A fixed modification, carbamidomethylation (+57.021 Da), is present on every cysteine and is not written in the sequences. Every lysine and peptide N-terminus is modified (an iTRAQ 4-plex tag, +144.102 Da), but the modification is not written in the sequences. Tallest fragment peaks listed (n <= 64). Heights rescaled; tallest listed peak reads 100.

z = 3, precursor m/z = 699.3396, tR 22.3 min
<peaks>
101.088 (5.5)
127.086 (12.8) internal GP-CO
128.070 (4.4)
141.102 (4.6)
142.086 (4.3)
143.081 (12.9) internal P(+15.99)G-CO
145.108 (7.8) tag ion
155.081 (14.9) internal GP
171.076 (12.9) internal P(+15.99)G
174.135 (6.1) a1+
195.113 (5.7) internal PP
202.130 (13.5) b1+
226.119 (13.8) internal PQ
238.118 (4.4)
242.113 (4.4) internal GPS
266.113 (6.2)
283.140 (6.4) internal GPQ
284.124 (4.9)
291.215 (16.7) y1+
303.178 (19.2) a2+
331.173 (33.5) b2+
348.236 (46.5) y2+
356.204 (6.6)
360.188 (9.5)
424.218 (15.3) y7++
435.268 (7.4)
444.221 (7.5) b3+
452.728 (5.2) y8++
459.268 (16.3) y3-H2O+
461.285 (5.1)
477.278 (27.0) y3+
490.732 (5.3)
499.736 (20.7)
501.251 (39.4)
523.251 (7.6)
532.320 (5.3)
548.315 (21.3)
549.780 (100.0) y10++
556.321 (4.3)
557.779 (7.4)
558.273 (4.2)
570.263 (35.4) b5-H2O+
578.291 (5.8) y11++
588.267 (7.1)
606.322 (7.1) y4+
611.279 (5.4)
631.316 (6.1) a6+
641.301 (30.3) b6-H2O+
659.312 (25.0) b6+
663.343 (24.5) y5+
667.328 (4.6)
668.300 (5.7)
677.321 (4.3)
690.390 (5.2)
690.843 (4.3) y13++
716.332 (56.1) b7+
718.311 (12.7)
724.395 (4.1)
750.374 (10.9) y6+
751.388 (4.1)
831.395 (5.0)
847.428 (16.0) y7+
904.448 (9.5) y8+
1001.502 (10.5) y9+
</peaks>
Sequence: GEP(+15.99)GSAGPQGPPGPSGEEGK (prob. 0.75)
Precursor neutral mass: 2094.997 Da

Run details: The sample was sourced from Homo sapiens. Proteins were digested with trypsin. Which instrument and fragmentation? LTQ Orbitrap and HCD.